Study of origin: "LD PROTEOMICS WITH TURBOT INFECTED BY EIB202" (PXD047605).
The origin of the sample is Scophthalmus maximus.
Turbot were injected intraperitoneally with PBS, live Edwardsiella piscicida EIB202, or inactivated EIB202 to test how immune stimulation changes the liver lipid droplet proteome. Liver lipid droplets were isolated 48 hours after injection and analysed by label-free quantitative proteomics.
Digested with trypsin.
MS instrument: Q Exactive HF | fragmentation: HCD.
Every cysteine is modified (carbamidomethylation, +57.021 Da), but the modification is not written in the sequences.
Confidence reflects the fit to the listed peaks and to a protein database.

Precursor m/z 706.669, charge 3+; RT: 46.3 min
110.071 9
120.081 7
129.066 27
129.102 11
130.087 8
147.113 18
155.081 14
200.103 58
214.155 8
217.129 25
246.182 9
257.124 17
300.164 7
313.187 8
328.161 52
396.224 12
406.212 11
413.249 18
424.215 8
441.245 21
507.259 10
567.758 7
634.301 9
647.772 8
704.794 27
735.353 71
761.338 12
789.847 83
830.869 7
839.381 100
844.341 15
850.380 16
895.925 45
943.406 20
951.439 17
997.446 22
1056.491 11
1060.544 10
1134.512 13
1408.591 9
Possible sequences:
1) AGAQIVGINCHFDPMTCVK	very high, 99%
Theoretical neutral mass: 2116.9856 Da; Matched intensity: 85%; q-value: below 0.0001
Fragment ions: 110.071: imm. H; 120.081: imm. F; 129.066: b2; 129.102: y1-H2O; 130.087: y1-NH3; 147.113: y1; 200.103: b3; 246.182: y2; 257.124: internal-GAQ; 313.187: internal-AQI; 328.161: b4; 406.212: y3; 413.249: a5; 424.215: b5-NH3; 441.245: b5; 507.259: y4; 567.758: y9++; 647.772: y10++; 704.794: y11++; 735.353: y6; 761.338: y12++; 789.847: y13++; 830.869: y14-NH3++; 839.381: y14++; 850.380: y7; 895.925: y15++; 951.439: y16-NH3++; 997.446: y8; 1134.512: y9; 1408.591: y11